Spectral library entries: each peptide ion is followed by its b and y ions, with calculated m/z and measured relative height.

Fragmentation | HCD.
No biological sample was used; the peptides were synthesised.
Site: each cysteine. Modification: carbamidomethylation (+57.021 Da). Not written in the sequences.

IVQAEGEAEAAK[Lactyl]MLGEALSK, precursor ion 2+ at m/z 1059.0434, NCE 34
• Mz 147.113, height 286, annotation y1
• Mz 213.160, height 799, annotation b2
• Mz 234.145, height 595, annotation y2
• Mz 341.218, height 857, annotation b3
• Mz 347.229, height 527, annotation y3
• Mz 412.255, height 295, annotation b4
• Mz 418.266, height 507, annotation y4
• Mz 541.298, height 130, annotation b5
• Mz 547.309, height 222, annotation y5
• Mz 598.320, height 109, annotation b6
• Mz 604.330, height 999, annotation y6
• Mz 717.414, height 940, annotation y7
• Mz 848.455, height 681, annotation y8
• Mz 1048.571, height 423, annotation y9
• Mz 1119.608, height 397, annotation y10
• Mz 1190.645, height 491, annotation y11
• Mz 1319.688, height 286, annotation y12
• Mz 1390.725, height 288, annotation y13
• Mz 1519.767, height 162, annotation y14
• Mz 1576.789, height 376, annotation y15
• Mz 1705.831, height 205, annotation y16
• Mz 1776.868, height 119, annotation y17

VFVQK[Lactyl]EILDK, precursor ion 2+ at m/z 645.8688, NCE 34
• Mz 147.113, height 302, annotation y1
• Mz 247.144, height 999, annotation b2
• Mz 262.140, height 356, annotation y2
• Mz 346.213, height 59, annotation b3
• Mz 375.224, height 301, annotation y3
• Mz 473.266, height 103, annotation y7^2
• Mz 488.308, height 257, annotation y4
• Mz 522.800, height 76, annotation y8^2
• Mz 617.350, height 295, annotation y5
• Mz 803.430, height 22, annotation b6
• Mz 817.467, height 621, annotation y6
• Mz 945.525, height 518, annotation y7
• Mz 1044.594, height 876, annotation y8
• Mz 1191.662, height 171, annotation y9

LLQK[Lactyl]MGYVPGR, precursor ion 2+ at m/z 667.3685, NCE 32
• Mz 175.119, height 463, annotation y1
• Mz 227.175, height 155, annotation b2
• Mz 232.140, height 73, annotation y2
• Mz 296.166, height 13, annotation y5^2
• Mz 329.193, height 999, annotation y3
• Mz 355.234, height 174, annotation b3
• Mz 428.262, height 519, annotation y4
• Mz 453.741, height 3, annotation b7^2
• Mz 490.255, height 85, annotation y8^2
• Mz 554.284, height 99, annotation y9^2
• Mz 555.350, height 110, annotation b4
• Mz 591.325, height 141, annotation y5
• Mz 610.826, height 396, annotation y10^2
• Mz 648.346, height 690, annotation y6
• Mz 686.391, height 45, annotation b5
• Mz 743.412, height 22, annotation b6
• Mz 779.387, height 743, annotation y7
• Mz 1107.562, height 282, annotation y9
• Mz 1220.646, height 20, annotation y10

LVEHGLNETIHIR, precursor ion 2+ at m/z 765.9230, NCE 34
• Mz 175.119, height 773, annotation y1
• Mz 213.160, height 55, annotation b2
• Mz 288.203, height 607, annotation y2
• Mz 325.187, height 176, annotation b6^2
• Mz 425.262, height 46, annotation y3
• Mz 538.346, height 58, annotation y4
• Mz 595.325, height 656, annotation y10^2
• Mz 639.394, height 75, annotation y5
• Mz 882.479, height 113, annotation y7
• Mz 995.563, height 111, annotation y8
• Mz 1052.585, height 406, annotation y9
• Mz 1189.644, height 999, annotation y10

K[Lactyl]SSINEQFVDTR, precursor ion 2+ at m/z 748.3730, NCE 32
• Mz 175.119, height 694, annotation y1
• Mz 276.167, height 999, annotation y2
• Mz 288.155, height 578, annotation b2
• Mz 366.182, height 12, annotation b6^2
• Mz 375.187, height 335, annotation b3
• Mz 391.194, height 210, annotation y3
• Mz 488.271, height 47, annotation b4
• Mz 490.262, height 81, annotation y4
• Mz 504.741, height 16, annotation y8^2
• Mz 602.314, height 81, annotation b5
• Mz 637.330, height 297, annotation y5
• Mz 648.315, height 10, annotation y11^2
• Mz 731.357, height 74, annotation b6
• Mz 765.389, height 350, annotation y6
• Mz 894.432, height 243, annotation y7
• Mz 1008.474, height 730, annotation y8
• Mz 1121.559, height 257, annotation y9
• Mz 1208.591, height 148, annotation y10
• Mz 1295.623, height 323, annotation y11

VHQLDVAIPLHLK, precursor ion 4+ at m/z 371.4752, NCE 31
• Mz 147.113, height 203, annotation y1
• Mz 203.136, height 17, annotation y5^3
• Mz 237.135, height 376, annotation b2
• Mz 239.642, height 5, annotation b4^2
• Mz 260.197, height 87, annotation y2
• Mz 297.156, height 56, annotation b5^2
• Mz 297.532, height 35, annotation y8^3
• Mz 304.200, height 643, annotation y5^2
• Mz 346.690, height 6, annotation b6^2
• Mz 360.742, height 69, annotation y6^2
• Mz 365.193, height 409, annotation b3
• Mz 382.208, height 2, annotation b7^2
• Mz 396.261, height 18, annotation y7^2
• Mz 397.256, height 206, annotation y3
• Mz 445.795, height 16, annotation y8^2
• Mz 478.277, height 94, annotation b4
• Mz 503.308, height 22, annotation y9^2
• Mz 510.340, height 106, annotation y4
• Mz 593.304, height 501, annotation b5
• Mz 607.393, height 999, annotation y5
• Mz 692.373, height 84, annotation b6
• Mz 720.477, height 37, annotation y6
• Mz 763.410, height 44, annotation b7
• Mz 791.514, height 71, annotation y7

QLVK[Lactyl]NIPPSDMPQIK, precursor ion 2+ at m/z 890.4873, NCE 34
• Mz 147.113, height 87, annotation y1
• Mz 242.150, height 223, annotation b2
• Mz 260.197, height 59, annotation y2
• Mz 341.218, height 170, annotation b3
• Mz 485.308, height 273, annotation y4
• Mz 541.334, height 47, annotation b4
• Mz 616.349, height 192, annotation y5
• Mz 655.377, height 52, annotation b5
• Mz 915.460, height 119, annotation y8
• Mz 1012.513, height 999, annotation y9
• Mz 1125.597, height 93, annotation y10
• Mz 1239.640, height 56, annotation y11
• Mz 1439.756, height 31, annotation y12

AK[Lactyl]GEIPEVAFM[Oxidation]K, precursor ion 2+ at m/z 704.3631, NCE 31
• Mz 147.113, height 372, annotation y1
• Mz 272.160, height 999, annotation b2
• Mz 294.148, height 111, annotation y2
• Mz 329.182, height 291, annotation b3
• Mz 399.206, height 58, annotation b7^2
• Mz 419.212, height 57, annotation y7^2
• Mz 441.217, height 308, annotation y3
• Mz 448.740, height 15, annotation b8^2
• Mz 458.225, height 471, annotation b4
• Mz 475.754, height 75, annotation y8^2
• Mz 512.254, height 254, annotation y4
• Mz 540.276, height 71, annotation y9^2
• Mz 571.309, height 127, annotation b5
• Mz 611.322, height 222, annotation y5
• Mz 631.310, height 75, annotation b11^2
• Mz 668.844, height 162, annotation y11^2
• Mz 740.365, height 57, annotation y6
• Mz 797.404, height 23, annotation b7
• Mz 837.417, height 909, annotation y7
• Mz 896.472, height 15, annotation b8
• Mz 950.502, height 72, annotation y8
• Mz 1079.544, height 12, annotation y9
• Mz 1136.566, height 419, annotation y10

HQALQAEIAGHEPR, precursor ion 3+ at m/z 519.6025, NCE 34
• Mz 175.119, height 179, annotation y1
• Mz 225.627, height 23, annotation b4^2
• Mz 266.125, height 294, annotation b2
• Mz 269.640, height 182, annotation y4^2
• Mz 272.172, height 687, annotation y2
• Mz 289.656, height 158, annotation b5^2
• Mz 298.151, height 150, annotation y5^2
• Mz 325.174, height 90, annotation b6^2
• Mz 333.670, height 179, annotation y6^2
• Mz 337.162, height 146, annotation b3
• Mz 389.696, height 41, annotation b7^2
• Mz 390.212, height 67, annotation y7^2
• Mz 401.214, height 110, annotation y3
• Mz 446.238, height 16, annotation b8^2
• Mz 450.246, height 270, annotation b4
• Mz 454.733, height 19, annotation y8^2
• Mz 490.251, height 26, annotation y9^2
• Mz 510.267, height 12, annotation b10^2
• Mz 538.273, height 145, annotation y4
• Mz 578.305, height 353, annotation b5
• Mz 578.797, height 9, annotation b11^2
• Mz 595.295, height 682, annotation y5
• Mz 610.823, height 25, annotation y11^2
• Mz 643.318, height 26, annotation b12^2
• Mz 646.341, height 31, annotation y12^2
• Mz 649.342, height 382, annotation b6
• Mz 666.332, height 999, annotation y6
• Mz 710.371, height 34, annotation y13^2
• Mz 778.384, height 636, annotation b7
• Mz 779.416, height 409, annotation y7
• Mz 891.468, height 104, annotation b8
• Mz 908.458, height 205, annotation y8
• Mz 962.505, height 31, annotation b9
• Mz 979.496, height 235, annotation y9
• Mz 1019.527, height 56, annotation b10
• Mz 1107.554, height 61, annotation y10
• Mz 1220.638, height 28, annotation y11

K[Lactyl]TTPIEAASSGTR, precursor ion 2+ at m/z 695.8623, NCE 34
• Mz 175.119, height 229, annotation y1
• Mz 302.171, height 170, annotation b2
• Mz 403.219, height 176, annotation b3
• Mz 545.280, height 60, annotation y11^2
• Mz 578.289, height 116, annotation y6
• Mz 649.326, height 177, annotation y7
• Mz 778.369, height 268, annotation y8
• Mz 891.453, height 110, annotation y9
• Mz 988.506, height 999, annotation y10
• Mz 1058.536, height 52, annotation b10
• Mz 1089.553, height 363, annotation y11
• Mz 1190.601, height 166, annotation y12

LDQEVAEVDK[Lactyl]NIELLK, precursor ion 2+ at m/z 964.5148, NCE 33
• Mz 147.113, height 999, annotation y1
• Mz 229.118, height 446, annotation b2
• Mz 260.197, height 544, annotation y2
• Mz 357.177, height 826, annotation b3
• Mz 486.219, height 285, annotation b4
• Mz 502.324, height 469, annotation y4
• Mz 1044.594, height 284, annotation y8
• Mz 1343.742, height 703, annotation y11
• Mz 1668.833, height 334, annotation b14

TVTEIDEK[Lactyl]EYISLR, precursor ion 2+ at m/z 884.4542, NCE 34
• Mz 175.119, height 223, annotation y1
• Mz 201.123, height 425, annotation b2
• Mz 288.203, height 49, annotation y2
• Mz 302.171, height 139, annotation b3
• Mz 375.235, height 357, annotation y3
• Mz 431.214, height 153, annotation b4
• Mz 488.319, height 149, annotation y4
• Mz 544.298, height 21, annotation b5
• Mz 651.382, height 237, annotation y5
• Mz 780.425, height 335, annotation y6
• Mz 788.367, height 27, annotation b7
• Mz 980.541, height 376, annotation y7
• Mz 1109.584, height 338, annotation y8
• Mz 1224.611, height 999, annotation y9
• Mz 1337.695, height 485, annotation y10
• Mz 1466.737, height 207, annotation y11
• Mz 1567.785, height 411, annotation y12

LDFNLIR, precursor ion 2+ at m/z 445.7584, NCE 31
• Mz 175.119, height 258, annotation y1
• Mz 229.118, height 385, annotation b2
• Mz 258.169, height 4, annotation y4^2
• Mz 288.203, height 173, annotation y2
• Mz 331.703, height 41, annotation y5^2
• Mz 376.187, height 23, annotation b3
• Mz 401.287, height 206, annotation y3
• Mz 490.230, height 32, annotation b4
• Mz 515.330, height 349, annotation y4
• Mz 603.314, height 10, annotation b5
• Mz 662.398, height 999, annotation y5
• Mz 716.398, height 5, annotation b6
• Mz 777.425, height 801, annotation y6

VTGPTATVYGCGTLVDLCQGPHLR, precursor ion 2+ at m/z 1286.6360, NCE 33
• Mz 175.119, height 575, annotation y1
• Mz 288.203, height 338, annotation y2
• Mz 355.198, height 242, annotation b4
• Mz 522.315, height 237, annotation y4
• Mz 527.282, height 360, annotation b6
• Mz 579.336, height 498, annotation y5
• Mz 628.330, height 324, annotation b7
• Mz 867.425, height 276, annotation y7
• Mz 980.509, height 999, annotation y8
• Mz 1095.536, height 716, annotation y9
• Mz 1194.605, height 377, annotation y10
• Mz 1307.689, height 218, annotation y11
• Mz 1465.758, height 536, annotation y13
• Mz 1682.810, height 988, annotation y15
• Mz 1845.873, height 525, annotation y16